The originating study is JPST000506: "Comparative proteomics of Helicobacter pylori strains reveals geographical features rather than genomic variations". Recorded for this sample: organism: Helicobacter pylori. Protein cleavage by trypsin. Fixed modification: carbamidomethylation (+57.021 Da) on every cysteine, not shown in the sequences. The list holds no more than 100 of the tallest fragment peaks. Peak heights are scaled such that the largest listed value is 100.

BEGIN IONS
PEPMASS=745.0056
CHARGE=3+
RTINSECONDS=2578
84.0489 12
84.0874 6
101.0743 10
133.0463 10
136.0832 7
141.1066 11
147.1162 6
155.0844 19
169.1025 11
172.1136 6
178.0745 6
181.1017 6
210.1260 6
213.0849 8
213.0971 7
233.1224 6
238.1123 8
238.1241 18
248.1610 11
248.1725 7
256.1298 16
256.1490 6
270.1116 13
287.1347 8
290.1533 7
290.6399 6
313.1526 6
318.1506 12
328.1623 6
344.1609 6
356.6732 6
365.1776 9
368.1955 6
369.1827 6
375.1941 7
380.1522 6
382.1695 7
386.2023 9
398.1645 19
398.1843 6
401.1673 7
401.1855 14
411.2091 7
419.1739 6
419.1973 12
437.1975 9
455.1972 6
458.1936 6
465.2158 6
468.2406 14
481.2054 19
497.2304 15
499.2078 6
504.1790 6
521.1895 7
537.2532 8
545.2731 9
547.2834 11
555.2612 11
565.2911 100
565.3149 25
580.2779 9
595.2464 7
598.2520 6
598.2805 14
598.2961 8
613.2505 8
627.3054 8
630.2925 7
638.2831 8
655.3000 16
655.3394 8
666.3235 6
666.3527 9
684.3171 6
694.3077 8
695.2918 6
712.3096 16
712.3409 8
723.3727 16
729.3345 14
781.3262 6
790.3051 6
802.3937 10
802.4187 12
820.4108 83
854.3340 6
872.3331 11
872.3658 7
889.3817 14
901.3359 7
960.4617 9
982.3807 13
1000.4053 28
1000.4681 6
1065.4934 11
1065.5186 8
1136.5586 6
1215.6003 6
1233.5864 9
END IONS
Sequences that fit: {"VPDGQTGGCQPASGTPGTPGYTK": "99%"}
Formula: C93H145N27O35S
Theoretical neutral mass: 2232.0117 Da
Error: -7.5 ppm
Explained intensity: 42%
Bonds covered: 14 of 22
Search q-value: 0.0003
Observed mass: 2231.995 Da
Fragment ions: 248.16 = y2, 256.13 = internal PAS, 287.13 = internal GQT, 369.18 = b4, 398.16 = internal PDGQ, 468.24 = y4, 497.23 = b5, 547.28 = y5-H2O, 565.29 = y5, 580.28 = b6-H2O, 598.28 = b6, 627.31 = a7, 638.28 = b7-NH3, 655.30 = b7, 666.35 = y6, 694.31 = b8-H2O, 695.29 = b8-NH3, 723.37 = y7, 802.42 = y8-H2O, 820.41 = y8, 854.33 = b9-H2O, 872.37 = b9, 960.46 = y10-H2O, 1000.41 = b10, 1065.52 = y11, 1136.56 = y12, 1215.60 = y13-H2O, 1233.59 = y13